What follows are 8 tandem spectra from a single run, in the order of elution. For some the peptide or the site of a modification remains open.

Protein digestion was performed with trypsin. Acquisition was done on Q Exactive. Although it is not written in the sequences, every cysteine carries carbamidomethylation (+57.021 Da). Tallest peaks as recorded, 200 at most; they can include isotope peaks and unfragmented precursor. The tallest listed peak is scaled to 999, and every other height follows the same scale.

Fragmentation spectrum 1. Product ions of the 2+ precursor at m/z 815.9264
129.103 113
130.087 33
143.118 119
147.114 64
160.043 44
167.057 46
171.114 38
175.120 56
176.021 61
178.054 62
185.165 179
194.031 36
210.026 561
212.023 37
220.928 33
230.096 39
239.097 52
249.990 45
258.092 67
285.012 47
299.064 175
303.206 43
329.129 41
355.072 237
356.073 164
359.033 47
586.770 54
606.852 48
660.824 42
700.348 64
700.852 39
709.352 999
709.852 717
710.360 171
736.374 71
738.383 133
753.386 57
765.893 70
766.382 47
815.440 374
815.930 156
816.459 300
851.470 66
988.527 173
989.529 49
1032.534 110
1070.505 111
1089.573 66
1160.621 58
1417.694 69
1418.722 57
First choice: VLPCATHLSGQYGVK selected as M+1
Probability correct: 0.99
Modified residues: only the fixed ones; Explained intensity: 50%
Explained peaks:
709.35,y13^2
709.85,y13^2+i
185.17,a2
988.53,y9
710.36,y13^2+2i
738.38,y7
129.10,y1-H2O
765.89,y14^2
1417.69,y13
258.09,PC internal
1089.57,y10
851.47,y8
700.35,y13-H2O^2
147.11,y1
1160.62,y11
989.53,y9+i
303.21,y3
660.82,y12^2
329.13,PCA internal
700.85,y13-H2O^2+i
230.10,PC-CO internal
130.09,y1-NH3

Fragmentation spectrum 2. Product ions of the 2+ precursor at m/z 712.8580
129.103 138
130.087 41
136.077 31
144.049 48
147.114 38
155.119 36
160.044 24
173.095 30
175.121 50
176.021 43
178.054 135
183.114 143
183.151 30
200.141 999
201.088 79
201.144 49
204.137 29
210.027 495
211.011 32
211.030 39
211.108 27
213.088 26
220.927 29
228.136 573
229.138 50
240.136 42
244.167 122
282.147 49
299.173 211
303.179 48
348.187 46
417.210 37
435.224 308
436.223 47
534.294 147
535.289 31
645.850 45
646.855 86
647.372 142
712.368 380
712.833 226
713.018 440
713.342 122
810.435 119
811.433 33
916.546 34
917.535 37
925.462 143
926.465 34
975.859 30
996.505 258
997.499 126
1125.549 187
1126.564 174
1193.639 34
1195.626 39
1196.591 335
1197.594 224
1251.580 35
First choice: NLAEADYLVSGSGK selected as M+1
Probability correct: 0.99
Modified residues: none; Explained intensity: 58%
Explained peaks:
200.14,a2
228.14,b2
1196.59,y12
435.22,y5
996.51,y10
1197.59,y12+i
299.17,b3
1125.55,y11
534.29,y6
925.46,y9
647.37,y7
129.10,y1-H2O
810.44,y8
201.09,AE internal
229.14,b2+i
282.15,b3-NH3
201.14,a2+i
436.22,y5+i
348.19,y4
130.09,y1-NH3
147.11,y1
417.21,y5-H2O
926.47,y9+i
811.43,y8+i
136.08,imm Y
173.10,AE-CO internal
204.14,y2
211.11,b2-NH3

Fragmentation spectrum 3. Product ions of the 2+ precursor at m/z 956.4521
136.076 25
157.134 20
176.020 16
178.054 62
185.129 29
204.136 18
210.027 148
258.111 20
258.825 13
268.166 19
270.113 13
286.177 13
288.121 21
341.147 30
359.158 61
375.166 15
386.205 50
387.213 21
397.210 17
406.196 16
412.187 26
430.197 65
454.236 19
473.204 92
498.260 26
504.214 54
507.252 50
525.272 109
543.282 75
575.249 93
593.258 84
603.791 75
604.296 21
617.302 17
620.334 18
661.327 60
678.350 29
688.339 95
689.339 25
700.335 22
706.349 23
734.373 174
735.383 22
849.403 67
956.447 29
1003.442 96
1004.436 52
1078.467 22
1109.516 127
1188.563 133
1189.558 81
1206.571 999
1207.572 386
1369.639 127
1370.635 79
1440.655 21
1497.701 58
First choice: IATEGAYPPYN(+0.98)NLTSDGK
Probability correct: 0.95
Modified residues: deamidation on N11; Explained intensity: 76%
Explained peaks:
1206.57,y11
1207.57,y11+i
734.37,y7
1188.56,y11-H2O
1369.64,y12
1109.52,y10
525.27,b6-H2O
688.34,b7-H2O
473.20,PPYN(+0.98) internal
1189.56,y11-H2O+i
1370.64,y12+i
603.79,y11^2
543.28,b6
849.40,y8
359.16,ATEG internal
1497.70,y14
507.25,y5
678.35,a7
185.13,b2
136.08,imm Y
689.34,b7-H2O+i
706.35,b7
700.34,PPYN(+0.98)NL internal
735.38,y7+i
288.12,TEG internal
604.30,y11^2+i
258.11,EGA internal
157.13,a2
268.17,b3-H2O
454.24,b5-H2O
620.33,y6
204.14,y2
397.21,b4-H2O
406.20,y4
270.11,TEG-H2O internal
286.18,b3

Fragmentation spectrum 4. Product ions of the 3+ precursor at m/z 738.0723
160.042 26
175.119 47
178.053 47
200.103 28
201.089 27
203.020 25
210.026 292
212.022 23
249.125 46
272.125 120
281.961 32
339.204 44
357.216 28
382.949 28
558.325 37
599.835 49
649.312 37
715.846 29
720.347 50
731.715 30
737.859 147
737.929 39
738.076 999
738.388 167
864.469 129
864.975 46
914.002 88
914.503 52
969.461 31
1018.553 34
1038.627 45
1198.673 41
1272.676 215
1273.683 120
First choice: EAAIVAQAGKPGAITIATNMAGR selected as M+1
Probability correct: 0.90
Modified residues: none; Explained intensity: 31%
Explained peaks:
1272.68,y13
864.47,y18^2
272.13,b3
1273.68,y13+i
914.00,y19^2
914.50,y19^2+i
720.35,y7
175.12,y1
864.98,y18^2+i
339.20,PGAI internal
649.31,y6
200.10,AQ internal
201.09,b2

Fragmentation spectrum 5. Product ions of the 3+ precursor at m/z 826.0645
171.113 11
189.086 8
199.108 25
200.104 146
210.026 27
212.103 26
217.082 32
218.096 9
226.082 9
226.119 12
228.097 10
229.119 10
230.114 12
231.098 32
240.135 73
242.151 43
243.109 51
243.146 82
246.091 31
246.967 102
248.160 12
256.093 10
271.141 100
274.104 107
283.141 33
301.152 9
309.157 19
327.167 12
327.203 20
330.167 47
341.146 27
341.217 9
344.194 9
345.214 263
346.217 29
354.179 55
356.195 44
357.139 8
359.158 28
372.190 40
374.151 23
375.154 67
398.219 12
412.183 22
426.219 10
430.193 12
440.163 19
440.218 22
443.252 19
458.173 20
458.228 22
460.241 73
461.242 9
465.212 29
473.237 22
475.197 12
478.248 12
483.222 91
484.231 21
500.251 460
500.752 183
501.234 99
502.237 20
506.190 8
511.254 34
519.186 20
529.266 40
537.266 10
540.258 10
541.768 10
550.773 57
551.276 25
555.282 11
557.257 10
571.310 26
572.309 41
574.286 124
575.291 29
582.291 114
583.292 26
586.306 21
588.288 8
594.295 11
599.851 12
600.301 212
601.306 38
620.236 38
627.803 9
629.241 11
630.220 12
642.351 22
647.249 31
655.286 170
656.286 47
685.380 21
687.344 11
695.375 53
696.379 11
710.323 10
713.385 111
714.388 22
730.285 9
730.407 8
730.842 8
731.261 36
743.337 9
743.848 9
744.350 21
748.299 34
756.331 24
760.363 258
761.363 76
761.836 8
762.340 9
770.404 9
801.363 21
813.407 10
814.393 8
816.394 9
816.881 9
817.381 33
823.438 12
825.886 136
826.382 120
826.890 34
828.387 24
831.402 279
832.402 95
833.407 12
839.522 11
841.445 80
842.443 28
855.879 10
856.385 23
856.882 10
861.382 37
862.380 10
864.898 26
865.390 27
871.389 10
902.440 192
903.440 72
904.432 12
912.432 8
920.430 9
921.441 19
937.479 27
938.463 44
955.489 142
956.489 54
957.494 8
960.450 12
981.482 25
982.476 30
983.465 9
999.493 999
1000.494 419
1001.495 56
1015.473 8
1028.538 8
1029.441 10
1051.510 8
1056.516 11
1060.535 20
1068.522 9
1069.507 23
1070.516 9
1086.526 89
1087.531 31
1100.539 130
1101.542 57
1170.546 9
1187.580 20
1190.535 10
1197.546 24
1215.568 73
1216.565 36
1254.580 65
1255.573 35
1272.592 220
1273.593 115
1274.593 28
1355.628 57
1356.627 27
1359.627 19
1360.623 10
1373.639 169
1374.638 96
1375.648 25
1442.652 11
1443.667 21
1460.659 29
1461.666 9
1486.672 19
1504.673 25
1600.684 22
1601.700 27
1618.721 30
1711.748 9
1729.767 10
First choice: AAGATEVIQNM(+15.99)TGDTPAAWNDPTK selected as M+1
Probability correct: 0.90
Modified residues: oxidation on M11; Explained intensity: 77%
Explained peaks:
999.49,y9
500.25,y9^2
1000.49,y9+i
831.40,y7
345.21,y3
760.36,y6
1272.59,y12
600.30,b7
902.44,y8
500.75,y9^2+i
655.29,PAAWND internal
1373.64,y13
200.10,b3
955.49,b10
1100.54,y10
574.29,y5
1273.59,y12+i
582.29,b7-H2O
713.39,b8
274.10,TGD internal
271.14,b4
501.23,b6
1374.64,y13+i
832.40,y7+i
483.22,b6-H2O
243.15,a4
841.45,b9
761.36,y6+i
240.14,PAA internal
1215.57,y11
460.24,y4
903.44,y8+i
375.15,TGDT internal
1254.58,y12-H2O
550.77,y10^2
1355.63,y13-H2O
1101.54,y10+i
1001.50,y9+2i
354.18,b5-H2O
956.49,b10+i
695.38,b8-H2O
243.11,QN internal
656.29,PAAWND internal+i
330.17,TEV internal
356.20,IQN internal
938.46,b10-NH3
242.15,IQ internal
572.31,a7
372.19,b5
601.31,b7+i
1216.57,y11+i
1255.57,y12-H2O+i
231.10,TE internal
217.08,DT internal
982.48,y9-NH3
575.29,y5+i
346.22,y3+i
842.44,b9+i
359.16,GATE internal
1274.59,y12+2i
937.48,b10-H2O
1356.63,y13-H2O+i
583.29,b7-H2O+i
212.10,GAT-H2O internal
199.11,TP internal
1375.65,y13+2i
551.28,y10^2+i
981.48,y9-H2O
714.39,b8+i
473.24,a6
327.20,y3-H2O
502.24,b6+i
443.25,TEVI internal
230.11,GAT internal
248.16,y2
823.44,b9-H2O
833.41,y7+2i
171.11,TP-CO internal
696.38,b8-H2O+i
540.26,PAAWN internal
256.09,TGD-H2O internal
557.26,y5-NH3
229.12,EV internal
541.77,y10-H2O^2
461.24,y4+i
301.15,AGAT internal
743.34,y6-NH3
344.19,a5
341.22,VIQ internal
957.49,b10+2i
189.09,DT-CO internal

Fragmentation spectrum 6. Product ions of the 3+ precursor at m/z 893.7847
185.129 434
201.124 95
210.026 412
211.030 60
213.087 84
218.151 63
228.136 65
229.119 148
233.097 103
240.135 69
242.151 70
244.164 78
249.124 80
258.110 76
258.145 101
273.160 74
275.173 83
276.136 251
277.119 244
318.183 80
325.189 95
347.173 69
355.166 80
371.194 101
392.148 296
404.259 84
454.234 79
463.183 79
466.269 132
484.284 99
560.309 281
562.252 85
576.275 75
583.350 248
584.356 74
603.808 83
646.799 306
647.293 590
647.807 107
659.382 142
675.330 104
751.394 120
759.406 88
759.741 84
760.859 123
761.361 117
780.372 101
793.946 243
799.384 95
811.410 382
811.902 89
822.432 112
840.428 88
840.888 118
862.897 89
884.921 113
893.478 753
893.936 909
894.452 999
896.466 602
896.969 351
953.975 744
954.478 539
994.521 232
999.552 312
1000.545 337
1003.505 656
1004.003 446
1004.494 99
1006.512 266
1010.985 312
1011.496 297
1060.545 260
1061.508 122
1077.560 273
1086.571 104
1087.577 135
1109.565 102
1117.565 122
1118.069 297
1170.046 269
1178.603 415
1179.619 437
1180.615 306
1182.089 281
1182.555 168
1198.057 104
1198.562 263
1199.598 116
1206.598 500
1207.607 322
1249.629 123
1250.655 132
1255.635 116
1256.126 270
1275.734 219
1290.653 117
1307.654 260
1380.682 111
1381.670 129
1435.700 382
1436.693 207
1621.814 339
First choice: EAGILVISTDAEVSSPDATYVGIDQK selected as M+1
Probability correct: 0.99
Modified residues: none; Explained intensity: 15%
Explained peaks:
1206.60,y11
1207.61,y11+i
999.55,b10
560.31,y5
583.35,b6
994.52,y9
659.38,y6
466.27,b5-H2O
1199.60,b12
822.43,y7
1380.68,y13
1109.57,y10
371.19,b4
258.15,y2-NH3
484.28,b5
840.43,y16^2
275.17,y2
603.81,y11^2
258.11,b3
584.36,b6+i

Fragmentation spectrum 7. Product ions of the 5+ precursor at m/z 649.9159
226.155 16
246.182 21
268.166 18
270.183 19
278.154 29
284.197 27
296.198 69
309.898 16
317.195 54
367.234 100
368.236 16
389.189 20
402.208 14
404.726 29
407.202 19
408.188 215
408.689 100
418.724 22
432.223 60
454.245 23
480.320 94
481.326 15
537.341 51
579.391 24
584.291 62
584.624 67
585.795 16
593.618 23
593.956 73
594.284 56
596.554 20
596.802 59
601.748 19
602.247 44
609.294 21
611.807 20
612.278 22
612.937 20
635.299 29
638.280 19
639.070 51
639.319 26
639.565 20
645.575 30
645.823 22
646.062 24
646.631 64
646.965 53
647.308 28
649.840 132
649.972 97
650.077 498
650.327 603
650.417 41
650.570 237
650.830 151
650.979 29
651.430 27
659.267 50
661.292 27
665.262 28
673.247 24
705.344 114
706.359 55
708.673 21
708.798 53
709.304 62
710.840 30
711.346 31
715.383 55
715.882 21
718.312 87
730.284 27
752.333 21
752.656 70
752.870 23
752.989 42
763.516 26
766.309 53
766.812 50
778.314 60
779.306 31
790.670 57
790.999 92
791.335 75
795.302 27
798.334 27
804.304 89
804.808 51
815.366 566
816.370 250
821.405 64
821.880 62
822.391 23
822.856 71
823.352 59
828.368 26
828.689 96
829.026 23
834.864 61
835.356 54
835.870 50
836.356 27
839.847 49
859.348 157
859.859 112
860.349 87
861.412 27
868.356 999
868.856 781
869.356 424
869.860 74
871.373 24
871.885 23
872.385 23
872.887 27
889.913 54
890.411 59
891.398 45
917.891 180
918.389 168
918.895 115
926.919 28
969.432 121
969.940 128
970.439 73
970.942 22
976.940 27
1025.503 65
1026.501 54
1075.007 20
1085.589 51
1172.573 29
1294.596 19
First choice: LGIPVVAIIDSNCDPDKIDFPIPGNDDAAR plus a calcium ion in place of two protons (+37.947 Da), site not determined
Probability correct: 0.40
Explained peaks:
815.37,y8
816.37,y8+i
408.19,y8^2
408.69,y8^2+i
367.23,GIPV internal
480.32,b5
791.00,y21^3+i
718.31,y7
791.34,y21^3+2i
296.20,PVV internal
1025.50,y10
432.22,y4
890.41,y16^2+i
790.67,y21^3
317.20,y3
1026.50,y10+i
889.91,y16^2
1172.57,y11
635.30,y12-H2O^2
661.29,y6
284.20,b3
798.33,y8-NH3
828.37,y22^3
763.52,b8
579.39,b6
593.62,y16^3
752.33,y20^3
270.18,VVA internal
268.17,GIP internal
368.24,GIPV internal+i
481.33,b5+i

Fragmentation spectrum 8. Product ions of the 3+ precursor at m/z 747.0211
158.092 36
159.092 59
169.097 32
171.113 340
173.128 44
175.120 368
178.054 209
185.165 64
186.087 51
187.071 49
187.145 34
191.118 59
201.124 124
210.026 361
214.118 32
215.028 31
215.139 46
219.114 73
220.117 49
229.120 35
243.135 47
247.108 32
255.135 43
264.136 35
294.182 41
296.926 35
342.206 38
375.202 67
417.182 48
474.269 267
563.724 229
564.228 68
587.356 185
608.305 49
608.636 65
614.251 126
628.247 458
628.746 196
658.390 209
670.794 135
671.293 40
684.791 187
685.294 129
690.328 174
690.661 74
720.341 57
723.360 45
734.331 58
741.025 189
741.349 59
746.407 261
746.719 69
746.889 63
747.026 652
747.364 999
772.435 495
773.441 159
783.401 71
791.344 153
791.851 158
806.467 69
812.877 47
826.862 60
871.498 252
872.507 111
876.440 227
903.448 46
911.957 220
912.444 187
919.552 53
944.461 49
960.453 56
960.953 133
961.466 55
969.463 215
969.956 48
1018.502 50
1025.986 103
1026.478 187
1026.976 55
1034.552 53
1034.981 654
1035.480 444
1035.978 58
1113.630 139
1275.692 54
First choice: AVMDAGELVSDEIVNAIVAER with a calcium ion in place of two protons (+37.947 Da); the site is not settled
Probability correct: 0.90
Explained peaks:
747.36,precursor^3+i
1034.98,y19^2
747.03,precursor^3
772.44,y7
1035.48,y19^2+i
175.12,y1
171.11,b2
474.27,y4
871.50,y8
876.44,y16^2
911.96,y17^2
969.46,y18^2
658.39,y6
741.03,precursor-H2O^3
1026.48,y19-NH3^2
587.36,y5
690.33,y19^3
773.44,y7+i
1113.63,y10
960.95,y18-NH3^2
872.51,y8+i
1025.99,y19-H2O^2
690.66,y19^3+i
783.40,y14^2
375.20,y3
741.35,precursor-NH3^3
1035.98,y19^2+2i
960.45,y18-H2O^2
1026.98,y19-NH3^2+i
186.09,NA internal
187.07,DA internal
417.18,b4
243.14,EL internal
215.14,EL-CO internal
903.45,y17-NH3^2
294.18,y5^2
342.21,ELV internal
158.09,y1-NH3
214.12,VN internal